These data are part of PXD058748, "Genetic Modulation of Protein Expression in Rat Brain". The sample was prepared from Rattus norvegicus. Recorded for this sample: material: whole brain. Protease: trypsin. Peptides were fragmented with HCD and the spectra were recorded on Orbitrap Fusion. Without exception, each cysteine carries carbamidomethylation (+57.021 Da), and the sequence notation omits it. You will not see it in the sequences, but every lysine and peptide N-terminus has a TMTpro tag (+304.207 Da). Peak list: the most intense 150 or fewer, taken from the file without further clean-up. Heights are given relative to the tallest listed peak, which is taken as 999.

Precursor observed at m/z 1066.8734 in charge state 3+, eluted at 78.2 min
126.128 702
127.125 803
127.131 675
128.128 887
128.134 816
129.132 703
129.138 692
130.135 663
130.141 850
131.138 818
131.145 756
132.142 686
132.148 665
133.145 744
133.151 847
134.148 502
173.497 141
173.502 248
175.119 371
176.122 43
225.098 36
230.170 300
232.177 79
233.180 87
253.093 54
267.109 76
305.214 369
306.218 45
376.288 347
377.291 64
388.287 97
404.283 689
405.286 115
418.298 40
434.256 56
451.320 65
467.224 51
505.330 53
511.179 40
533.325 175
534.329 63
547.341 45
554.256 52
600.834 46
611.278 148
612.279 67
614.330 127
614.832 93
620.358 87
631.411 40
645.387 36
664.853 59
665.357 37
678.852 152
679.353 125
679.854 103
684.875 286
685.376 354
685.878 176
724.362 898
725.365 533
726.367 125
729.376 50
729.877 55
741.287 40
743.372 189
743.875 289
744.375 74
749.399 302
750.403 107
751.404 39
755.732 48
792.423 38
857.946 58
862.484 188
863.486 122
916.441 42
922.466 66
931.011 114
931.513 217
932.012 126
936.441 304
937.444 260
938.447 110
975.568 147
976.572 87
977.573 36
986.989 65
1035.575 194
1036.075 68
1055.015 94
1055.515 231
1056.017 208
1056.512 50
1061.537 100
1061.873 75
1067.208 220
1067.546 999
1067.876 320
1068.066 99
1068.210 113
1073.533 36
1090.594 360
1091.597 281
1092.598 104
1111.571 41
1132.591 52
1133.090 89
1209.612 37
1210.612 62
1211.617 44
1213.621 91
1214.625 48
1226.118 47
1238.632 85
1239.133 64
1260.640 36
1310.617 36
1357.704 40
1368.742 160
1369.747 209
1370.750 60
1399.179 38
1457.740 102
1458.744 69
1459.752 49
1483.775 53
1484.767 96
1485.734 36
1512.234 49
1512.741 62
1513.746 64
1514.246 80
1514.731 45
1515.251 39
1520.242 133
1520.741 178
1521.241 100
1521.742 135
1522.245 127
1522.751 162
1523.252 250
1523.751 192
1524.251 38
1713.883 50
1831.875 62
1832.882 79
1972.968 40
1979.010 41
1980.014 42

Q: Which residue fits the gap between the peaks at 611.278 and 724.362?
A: The interval measures 113.084 and matches leucine or isoleucine (L/I), residue mass 113.084.

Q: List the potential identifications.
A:
* VESELLDHEEMVDKPDIGSYER, probability 0.99

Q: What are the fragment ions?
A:
- tag reporter, 126.128
- tag reporter, 127.125
- tag reporter, 127.131
- tag reporter, 128.128
- tag reporter, 128.134
- tag reporter, 129.132
- tag reporter, 129.138
- tag reporter, 130.135
- tag reporter, 130.141
- tag reporter, 131.138
- tag reporter, 131.145
- tag reporter, 132.142
- tag reporter, 132.148
- tag reporter, 133.145
- tag reporter, 133.151
- tag reporter, 134.148
- y1+, 175.119
- y1+ isotope, 176.122
- int. DH-CO, 225.098
- int. DH, 253.093
- int. HE, 267.109
- intact tag, 305.214
- intact tag isotope, 306.218
- a1+, 376.288
- a1+ isotope, 377.291
- b1+, 404.283
- b1+ isotope, 405.286
- y3+, 467.224
- a2+, 505.330
- int. DHEE, 511.179
- b2+, 533.325
- b2+ isotope, 534.329
- y4+, 554.256
- y5+, 611.278
- y5+ isotope, 612.279
- b8++, 614.330
- b8++ isotope, 614.832
- b3+, 620.358
- int. DKP, 645.387
- b9++, 678.852
- b9++ isotope, 679.353
- b9++ 2nd isotope, 679.854
- y9++, 684.875
- y9++ isotope, 685.376
- y9++ 2nd isotope, 685.878
- y6+, 724.362
- y6+ isotope, 725.365
- y6+ 2nd isotope, 726.367
- b10++, 743.372
- b10++ isotope, 743.875
- b10++ 2nd isotope, 744.375
- b4+, 749.399
- b4+ isotope, 750.403
- b4+ 2nd isotope, 751.404
- b5+, 862.484
- b5+ isotope, 863.486
- y8+, 936.441
- y8+ isotope, 937.444
- y8+ 2nd isotope, 938.447
- b6+, 975.568
- b6+ isotope, 976.572
- b6+ 2nd isotope, 977.573
- y15++, 1055.015
- y15++ isotope, 1055.515
- y15++ 2nd isotope, 1056.017
- y15++ 3rd isotope, 1056.512
- b7+, 1090.594
- b7+ isotope, 1091.597
- b7+ 2nd isotope, 1092.598
- b19-H2O++, 1357.704
- y9+, 1368.742
- y9+ isotope, 1369.747
- y9+ 2nd isotope, 1370.750
- a10+, 1457.740
- a10+ isotope, 1458.744
- a10+ 2nd isotope, 1459.752
- y10+, 1483.775
- b10+, 1485.734
- y12+, 1713.883

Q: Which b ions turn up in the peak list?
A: b1, b2, b3, b4, b5, b6, b7, b8, b9 and b10.

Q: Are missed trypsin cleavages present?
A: No missed cleavages.

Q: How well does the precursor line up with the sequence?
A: From the calculated m/z, 1066.8755, an error of -2.0 ppm follows.

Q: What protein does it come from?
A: Dmx-like 2 (Dmxl2, F1M3W5), residues 2102 to 2123.